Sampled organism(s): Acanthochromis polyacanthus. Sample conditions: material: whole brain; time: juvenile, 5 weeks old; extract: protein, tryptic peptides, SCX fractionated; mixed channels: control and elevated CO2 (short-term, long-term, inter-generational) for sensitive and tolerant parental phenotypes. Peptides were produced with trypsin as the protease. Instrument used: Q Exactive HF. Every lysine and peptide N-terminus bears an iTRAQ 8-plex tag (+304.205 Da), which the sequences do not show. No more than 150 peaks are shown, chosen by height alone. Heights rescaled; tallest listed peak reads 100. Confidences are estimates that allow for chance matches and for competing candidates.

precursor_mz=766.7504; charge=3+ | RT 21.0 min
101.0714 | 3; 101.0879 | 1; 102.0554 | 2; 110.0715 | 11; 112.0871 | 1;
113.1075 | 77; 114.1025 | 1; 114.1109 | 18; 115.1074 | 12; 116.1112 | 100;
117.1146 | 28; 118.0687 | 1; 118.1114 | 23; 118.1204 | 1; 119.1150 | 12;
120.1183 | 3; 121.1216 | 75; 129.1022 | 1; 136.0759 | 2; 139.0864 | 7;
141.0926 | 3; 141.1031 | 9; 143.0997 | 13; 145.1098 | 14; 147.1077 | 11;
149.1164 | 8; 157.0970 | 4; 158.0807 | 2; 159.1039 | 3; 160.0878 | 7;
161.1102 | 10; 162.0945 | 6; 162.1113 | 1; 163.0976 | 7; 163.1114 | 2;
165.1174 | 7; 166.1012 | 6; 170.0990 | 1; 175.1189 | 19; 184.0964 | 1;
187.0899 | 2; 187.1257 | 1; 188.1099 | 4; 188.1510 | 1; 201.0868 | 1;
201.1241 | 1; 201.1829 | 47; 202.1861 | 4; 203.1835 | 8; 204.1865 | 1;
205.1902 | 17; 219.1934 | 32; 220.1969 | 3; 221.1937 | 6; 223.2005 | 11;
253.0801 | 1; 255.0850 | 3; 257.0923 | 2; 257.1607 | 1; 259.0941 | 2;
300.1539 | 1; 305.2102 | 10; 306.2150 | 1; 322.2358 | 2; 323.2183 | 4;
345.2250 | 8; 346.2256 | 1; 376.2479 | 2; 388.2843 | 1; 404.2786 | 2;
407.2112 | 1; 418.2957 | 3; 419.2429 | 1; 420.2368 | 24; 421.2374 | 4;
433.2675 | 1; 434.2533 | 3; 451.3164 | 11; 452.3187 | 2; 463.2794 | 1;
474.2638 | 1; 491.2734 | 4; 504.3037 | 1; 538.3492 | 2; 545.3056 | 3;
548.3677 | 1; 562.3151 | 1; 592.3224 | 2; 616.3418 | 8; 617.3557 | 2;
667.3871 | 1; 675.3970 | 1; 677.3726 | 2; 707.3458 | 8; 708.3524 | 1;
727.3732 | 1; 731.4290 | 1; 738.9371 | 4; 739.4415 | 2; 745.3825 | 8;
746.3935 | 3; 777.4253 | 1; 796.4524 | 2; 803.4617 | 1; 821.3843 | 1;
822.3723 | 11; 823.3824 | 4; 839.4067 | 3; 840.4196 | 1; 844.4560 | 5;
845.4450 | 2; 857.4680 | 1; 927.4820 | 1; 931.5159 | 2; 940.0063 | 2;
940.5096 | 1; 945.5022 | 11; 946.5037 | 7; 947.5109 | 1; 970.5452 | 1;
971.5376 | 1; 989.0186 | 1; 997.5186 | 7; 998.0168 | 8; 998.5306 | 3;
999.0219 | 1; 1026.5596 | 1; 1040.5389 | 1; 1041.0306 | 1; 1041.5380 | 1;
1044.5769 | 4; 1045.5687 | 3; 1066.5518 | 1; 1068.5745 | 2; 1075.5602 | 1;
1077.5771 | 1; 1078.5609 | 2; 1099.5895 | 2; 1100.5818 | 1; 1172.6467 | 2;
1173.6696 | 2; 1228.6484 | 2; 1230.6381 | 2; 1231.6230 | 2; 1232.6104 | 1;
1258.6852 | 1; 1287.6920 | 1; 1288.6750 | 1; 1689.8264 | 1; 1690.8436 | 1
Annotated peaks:
* 102.0554 = Imm-E
* 112.0871 = Imm-R-NH3
* 113.1075 = tag reporter
* 114.1025 = tag reporter
* 114.1109 = tag reporter
* 115.1074 = tag reporter
* 116.1112 = tag reporter
* 117.1146 = tag reporter
* 118.1114 = tag reporter
* 118.1204 = tag reporter
* 119.1150 = tag reporter
* 120.1183 = tag reporter
* 121.1216 = tag reporter
* 175.1189 = y1
* 257.1607 = y2-NH3
* 300.1539 = internal-VEA
* 305.2102 = tag ion
* 306.2150 = tag ion 13C
* 345.2250 = y3
* 346.2256 = y3 13C
* 420.2368 = b1
* 421.2374 = b1 13C
* 463.2794 = a2
* 474.2638 = y4
* 491.2734 = b2
* 545.3056 = y5
* 592.3224 = b3
* 616.3418 = y6
* 677.3726 = b7++
* 707.3458 = b4
* 708.3524 = b4 13C
* 727.3732 = y7-H2O
* 738.9371 = y11++
* 739.4415 = y11++ 13C
* 745.3825 = y7
* 777.4253 = b9++
* 796.4524 = y12++
* 822.3723 = b5
* 823.3824 = b5 13C
* 844.4560 = y8
* 845.4450 = y13-NH3++
* 927.4820 = y9-H2O
* 940.0063 = y15++
* 940.5096 = y15++ 13C
* 945.5022 = y9
* 946.5037 = y9 13C
* 947.5109 = y9 13C2
* 1026.5596 = y10-H2O
* 1044.5769 = y10
Sequences that fit:
* DATDDKVTVEAAEAVR (very high, 99%)
Modifications: only the fixed ones; Formula: C83[13C]14H164N26[15N]2O35; Calculated monoisotopic mass: 2297.2324 Da; Precursor error: -1.3 ppm; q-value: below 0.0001; Protein match: Isocitrate dehydrogenase [NADP] (A0A3Q1FSA6); Protein's organism: Acanthochromis polyacanthus; Observed mass: 2297.229 Da